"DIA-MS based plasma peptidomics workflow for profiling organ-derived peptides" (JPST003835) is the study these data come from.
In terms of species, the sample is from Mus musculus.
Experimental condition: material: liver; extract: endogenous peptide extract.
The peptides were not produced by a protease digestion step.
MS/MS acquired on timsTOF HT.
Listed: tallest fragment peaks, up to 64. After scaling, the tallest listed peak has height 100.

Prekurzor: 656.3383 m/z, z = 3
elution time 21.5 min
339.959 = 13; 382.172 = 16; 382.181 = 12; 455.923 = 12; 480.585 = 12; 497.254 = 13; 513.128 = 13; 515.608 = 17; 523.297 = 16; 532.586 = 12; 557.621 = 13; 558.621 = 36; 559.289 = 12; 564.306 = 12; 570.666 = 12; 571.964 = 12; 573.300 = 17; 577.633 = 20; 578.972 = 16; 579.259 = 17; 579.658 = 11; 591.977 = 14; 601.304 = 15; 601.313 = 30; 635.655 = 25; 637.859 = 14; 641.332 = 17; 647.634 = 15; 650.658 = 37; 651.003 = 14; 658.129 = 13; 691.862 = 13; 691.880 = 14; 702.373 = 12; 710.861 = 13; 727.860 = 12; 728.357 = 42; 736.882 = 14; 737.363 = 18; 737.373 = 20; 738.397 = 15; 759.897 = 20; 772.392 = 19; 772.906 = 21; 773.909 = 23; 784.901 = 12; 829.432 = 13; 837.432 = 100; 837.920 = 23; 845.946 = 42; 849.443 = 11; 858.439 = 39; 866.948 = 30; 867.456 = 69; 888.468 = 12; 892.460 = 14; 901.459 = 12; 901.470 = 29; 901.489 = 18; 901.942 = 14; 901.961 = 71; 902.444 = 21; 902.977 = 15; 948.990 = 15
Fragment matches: 736.882 (y12^2) | 866.948 (y14^2) | 382.172 (b3) | 772.906 (b13^2) | 837.432 (b14^2) | 901.459 (b15^2) | 579.259 (y9-17^2) | 727.860 (y12-18^2) | 728.357 (y12-17^2) | 784.901 (y13-17^2) | 858.439 (y14-17^2) | 892.460 (b15-18^2) | 650.658 (p-17^3)
Candidate sequences:
#1 AYFIGLKRHHTGYEQF (probable)
Modifications: none
Molecular formula: C93H131N25O23
Share of listed intensity explained: 28%
Backbone bonds with an ion: 6 of 15
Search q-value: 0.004
From protein: Lysosome-associated membrane glycoprotein 2 (Lamp2, P17047)
Protein positions: 400-415
Species: Mus musculus
Residues the ladder does not order: A1-Y2, G5-Y13